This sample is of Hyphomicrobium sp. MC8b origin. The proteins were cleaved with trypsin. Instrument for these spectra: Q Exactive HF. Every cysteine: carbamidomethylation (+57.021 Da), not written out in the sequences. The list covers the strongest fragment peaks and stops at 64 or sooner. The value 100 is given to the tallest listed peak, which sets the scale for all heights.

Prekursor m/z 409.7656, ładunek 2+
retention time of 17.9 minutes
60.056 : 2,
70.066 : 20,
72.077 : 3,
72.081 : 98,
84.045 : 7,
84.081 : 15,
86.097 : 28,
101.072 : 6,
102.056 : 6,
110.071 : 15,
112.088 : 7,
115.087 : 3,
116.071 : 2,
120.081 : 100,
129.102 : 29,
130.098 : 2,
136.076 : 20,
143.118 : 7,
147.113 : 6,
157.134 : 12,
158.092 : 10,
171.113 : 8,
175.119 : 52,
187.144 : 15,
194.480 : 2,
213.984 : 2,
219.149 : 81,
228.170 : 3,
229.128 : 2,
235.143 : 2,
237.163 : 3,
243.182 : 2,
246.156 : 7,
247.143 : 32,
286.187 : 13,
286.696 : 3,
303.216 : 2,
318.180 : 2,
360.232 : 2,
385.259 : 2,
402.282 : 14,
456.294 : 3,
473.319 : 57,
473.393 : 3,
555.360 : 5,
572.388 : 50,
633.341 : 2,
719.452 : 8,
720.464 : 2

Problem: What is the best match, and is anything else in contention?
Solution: VFVAVKR
Assignment confidence: secure, 99%
Alternatives: none

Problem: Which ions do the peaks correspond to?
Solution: imm(V) 72.081, imm(K-NH3) 84.081, imm(R-NH3) 112.088, imm(F) 120.081, int VA-CO 143.118, y1-NH3 158.092, int VA 171.113, y1 175.119, a2 219.149, int VK 228.170, y4 2+ 237.163, b2 247.143, y2-NH3 286.187, y5 2+ 286.696, y2 303.216, int FVA 318.180, y6 2+ 360.232, y3-NH3 385.259, y3 402.282, y4-NH3 456.294, y4 473.319, y5-NH3 555.360, y5 572.388, y6 719.452

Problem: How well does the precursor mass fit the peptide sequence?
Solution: We calculate m/z 409.7660, so the error is -0.9 ppm.

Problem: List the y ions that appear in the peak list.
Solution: y1, y2, y3, y4, y5 and y6.